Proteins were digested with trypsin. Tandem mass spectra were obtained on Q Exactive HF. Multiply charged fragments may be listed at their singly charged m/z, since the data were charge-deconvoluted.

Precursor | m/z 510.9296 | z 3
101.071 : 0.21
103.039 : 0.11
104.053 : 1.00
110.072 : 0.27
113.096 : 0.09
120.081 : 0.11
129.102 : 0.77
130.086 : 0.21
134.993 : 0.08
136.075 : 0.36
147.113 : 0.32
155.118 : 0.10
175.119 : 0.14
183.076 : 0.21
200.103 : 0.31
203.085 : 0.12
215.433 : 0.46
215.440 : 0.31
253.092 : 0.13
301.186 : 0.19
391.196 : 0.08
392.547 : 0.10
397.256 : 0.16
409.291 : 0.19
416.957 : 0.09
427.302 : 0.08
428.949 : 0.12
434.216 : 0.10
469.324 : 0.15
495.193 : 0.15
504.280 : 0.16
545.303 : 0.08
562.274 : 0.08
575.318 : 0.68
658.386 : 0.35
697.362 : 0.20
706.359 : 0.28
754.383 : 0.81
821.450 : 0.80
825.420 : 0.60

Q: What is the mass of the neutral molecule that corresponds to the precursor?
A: 1529.767 Da; that is (m/z − 1.00728) times 3.

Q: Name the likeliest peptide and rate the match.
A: KFDIAMAGGQDHLK
Estimated probability: 99%
Also possible: none in contention

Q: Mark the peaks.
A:
101.071: imm(Q)
104.053: imm(M)
110.072: imm(H)
120.081: imm(F)
129.102: y1-H2O
130.086: y1-NH3
147.113: y1
203.085: internal AM
253.092: internal DH
391.196: b3
397.256: y3
504.280: b4
575.318: b5
697.362: y6
706.359: b6
754.383: y7
825.420: y8

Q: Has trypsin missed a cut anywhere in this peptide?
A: 1, namely after K1.